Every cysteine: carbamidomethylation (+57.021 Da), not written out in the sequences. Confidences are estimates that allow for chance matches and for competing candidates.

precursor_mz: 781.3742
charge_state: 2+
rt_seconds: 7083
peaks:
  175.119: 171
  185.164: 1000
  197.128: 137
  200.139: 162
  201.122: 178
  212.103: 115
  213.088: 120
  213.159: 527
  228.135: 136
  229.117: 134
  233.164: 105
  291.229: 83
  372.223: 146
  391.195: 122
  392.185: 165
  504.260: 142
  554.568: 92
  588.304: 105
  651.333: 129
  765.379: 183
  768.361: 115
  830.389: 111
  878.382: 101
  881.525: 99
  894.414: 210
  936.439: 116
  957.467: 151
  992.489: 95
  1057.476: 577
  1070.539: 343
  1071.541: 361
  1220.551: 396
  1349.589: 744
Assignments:
- y4, 504.260
- y5, 651.333
- y6, 765.379
- y7, 894.414
- y8, 1057.476
- y9, 1220.551
- y10, 1349.589
- b2, 213.159
- a2, 185.164
Possible sequences: {"VIEYYENFLEDK": "secure"}
Formula: C73H104N14O24
Theoretical neutral mass: 1560.7348 Da
Bonds covered: 7 of 11
Protein: Serine/threonine-protein kinase Nek8 (Nek8, Q91ZR4)
Location: 63-74
Protein's organism: Mus musculus
Observed mass: 1560.734 Da
Termini: one end was not made by the enzyme

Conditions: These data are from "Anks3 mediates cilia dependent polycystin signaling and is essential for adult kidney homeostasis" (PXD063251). Taxon: Mus musculus. Conditions of this sample: strain: Pkd1 flox/flox; Pax8rtTA; TetOCre; material: primary kidney cell culture; extract: anti-Anks3 immunoprecipitate, 75 kDa gel band. Proteins were cut into peptides with trypsin. Mass spectrometer: Q Exactive Plus.